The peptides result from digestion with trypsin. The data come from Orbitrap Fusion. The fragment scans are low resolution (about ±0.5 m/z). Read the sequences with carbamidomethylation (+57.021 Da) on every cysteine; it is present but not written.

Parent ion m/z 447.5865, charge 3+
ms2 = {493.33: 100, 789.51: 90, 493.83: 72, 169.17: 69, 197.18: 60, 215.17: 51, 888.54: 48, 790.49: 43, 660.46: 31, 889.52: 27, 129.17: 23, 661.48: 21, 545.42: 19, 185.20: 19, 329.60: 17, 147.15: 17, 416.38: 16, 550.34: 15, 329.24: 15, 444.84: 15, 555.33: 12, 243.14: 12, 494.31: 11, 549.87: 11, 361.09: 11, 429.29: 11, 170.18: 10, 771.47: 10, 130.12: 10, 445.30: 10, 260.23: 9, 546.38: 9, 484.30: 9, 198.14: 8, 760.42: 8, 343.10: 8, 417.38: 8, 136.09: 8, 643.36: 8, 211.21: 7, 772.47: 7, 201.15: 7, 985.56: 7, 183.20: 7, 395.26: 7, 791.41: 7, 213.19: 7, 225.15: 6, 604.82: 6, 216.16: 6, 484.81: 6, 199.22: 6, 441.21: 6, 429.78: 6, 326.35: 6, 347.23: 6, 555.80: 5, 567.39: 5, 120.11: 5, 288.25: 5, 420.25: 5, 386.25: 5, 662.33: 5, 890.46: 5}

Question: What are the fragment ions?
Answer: y1+ +K 147.15; y3+ +LR 416.38; y4+ +E 545.42; y5+ +D 660.46; y6+ +E 789.51; y6++ 395.26; y7+ +V 888.54; y7++ 444.84; y8+ +P 985.56; y8++ 493.33; y8+++ 329.60; y9++ +L 549.87; b2+ +EI 243.14; y1-H2O+ 129.17; y5-NH3+ 643.36; y6-H2O+ 771.47; y6-H2O++ 386.25; y8-H2O++ 484.30; b2-H2O+ 225.15; a2+ 215.17; y4+ M+1 546.38; y6+ M+1 790.49; y7+ M+1 889.52

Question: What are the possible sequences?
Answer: EILPVEDELRK (prob. 99%)

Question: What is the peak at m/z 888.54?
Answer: m/z 888.54 is due to y7+, that is, the last 7 residues (VEDELRK), charge 1+.

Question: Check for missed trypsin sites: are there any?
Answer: 1 altogether: after R10.

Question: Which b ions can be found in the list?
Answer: b2.

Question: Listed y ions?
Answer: y1, y3, y4, y5, y6, y7, y8 and y9.